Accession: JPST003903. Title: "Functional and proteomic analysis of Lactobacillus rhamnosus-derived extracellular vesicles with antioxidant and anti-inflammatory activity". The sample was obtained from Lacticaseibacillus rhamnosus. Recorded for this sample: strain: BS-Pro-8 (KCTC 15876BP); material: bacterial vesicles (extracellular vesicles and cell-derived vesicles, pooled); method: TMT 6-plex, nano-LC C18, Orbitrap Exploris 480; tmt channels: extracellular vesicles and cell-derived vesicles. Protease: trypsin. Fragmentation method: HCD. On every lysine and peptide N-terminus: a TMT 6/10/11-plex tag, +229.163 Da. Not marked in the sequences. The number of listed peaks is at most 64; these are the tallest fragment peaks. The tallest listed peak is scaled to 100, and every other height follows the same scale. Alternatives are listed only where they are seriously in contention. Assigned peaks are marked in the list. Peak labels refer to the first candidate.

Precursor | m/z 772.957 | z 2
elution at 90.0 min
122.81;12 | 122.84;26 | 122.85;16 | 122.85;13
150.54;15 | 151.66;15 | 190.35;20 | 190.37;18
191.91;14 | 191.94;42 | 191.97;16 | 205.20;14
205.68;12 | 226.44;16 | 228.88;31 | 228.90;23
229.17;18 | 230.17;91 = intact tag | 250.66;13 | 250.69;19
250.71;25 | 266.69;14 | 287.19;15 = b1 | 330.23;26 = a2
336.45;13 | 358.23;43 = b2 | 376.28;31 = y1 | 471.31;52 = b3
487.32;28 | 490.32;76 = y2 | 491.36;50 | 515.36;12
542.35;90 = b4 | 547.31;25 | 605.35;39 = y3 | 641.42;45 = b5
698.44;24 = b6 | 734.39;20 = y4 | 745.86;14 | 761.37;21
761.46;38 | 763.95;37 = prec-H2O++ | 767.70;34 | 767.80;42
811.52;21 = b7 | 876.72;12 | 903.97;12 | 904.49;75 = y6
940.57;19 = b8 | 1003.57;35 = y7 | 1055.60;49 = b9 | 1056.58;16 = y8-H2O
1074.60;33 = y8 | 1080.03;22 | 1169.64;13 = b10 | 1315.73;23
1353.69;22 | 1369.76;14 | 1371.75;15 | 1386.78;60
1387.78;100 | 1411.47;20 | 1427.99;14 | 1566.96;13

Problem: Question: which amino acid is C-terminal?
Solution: Lysine [K].

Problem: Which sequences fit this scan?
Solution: GALAVGIEN[+0.9840]NK, confident, 99%

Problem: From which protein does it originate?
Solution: ATP-dependent 6-phosphofructokinase (pfkA, A0A0E3CQC0), residues 280 to 290.

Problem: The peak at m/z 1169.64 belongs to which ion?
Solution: At m/z 1169.64 the ion is b10, which denotes the first 10 residues (GALAVGIENN), charge 1+.